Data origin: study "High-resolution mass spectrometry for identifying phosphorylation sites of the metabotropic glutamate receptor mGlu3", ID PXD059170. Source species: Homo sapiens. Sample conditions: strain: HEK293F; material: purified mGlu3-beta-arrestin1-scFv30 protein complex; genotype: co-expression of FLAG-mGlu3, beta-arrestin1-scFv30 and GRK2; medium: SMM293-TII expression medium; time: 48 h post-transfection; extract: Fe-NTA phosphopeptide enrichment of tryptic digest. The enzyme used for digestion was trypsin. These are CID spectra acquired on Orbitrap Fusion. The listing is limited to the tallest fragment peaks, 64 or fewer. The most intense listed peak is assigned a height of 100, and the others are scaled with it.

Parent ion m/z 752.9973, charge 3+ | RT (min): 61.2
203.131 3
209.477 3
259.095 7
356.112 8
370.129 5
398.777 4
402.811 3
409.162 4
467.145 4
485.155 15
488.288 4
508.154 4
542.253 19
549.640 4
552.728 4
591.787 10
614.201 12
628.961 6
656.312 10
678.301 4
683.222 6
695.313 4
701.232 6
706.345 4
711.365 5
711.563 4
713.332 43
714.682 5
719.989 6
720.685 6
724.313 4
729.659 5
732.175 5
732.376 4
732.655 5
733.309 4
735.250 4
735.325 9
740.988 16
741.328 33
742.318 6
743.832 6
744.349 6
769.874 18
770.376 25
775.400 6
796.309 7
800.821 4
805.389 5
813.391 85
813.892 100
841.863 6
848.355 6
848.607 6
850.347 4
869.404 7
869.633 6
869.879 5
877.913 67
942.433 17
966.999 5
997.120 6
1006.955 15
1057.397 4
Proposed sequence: EDEEESLNEVGYDDIGGCRK
Estimated probability: 0.90
Cleavages seen: 9 of 19
Protein: Transitional endoplasmic reticulum ATPase (VCP, P55072)
Location: 192-211
Protein's organism: Homo sapiens
Precursor neutral mass: 2255.970 Da
Order not shown by the fragments: E1-D2, G11-K20
Assignments: 542.253 [y10++], 591.787 [y11++], 656.312 [y12++], 713.332 [y13++], 769.874 [y14++], 813.391 [y15++], 877.913 [y16++], 942.433 [y17++], 1006.955 [y18++], 869.404 [y16-NH3++], 356.112 [b3-H2O], 485.155 [b4-H2O], 614.201 [b5-H2O], 701.232 [b6-H2O], 1057.397 [b9-H2O], 259.095 [internal EE], 770.376 [y14++ M+1], 813.892 [y15++ M+1]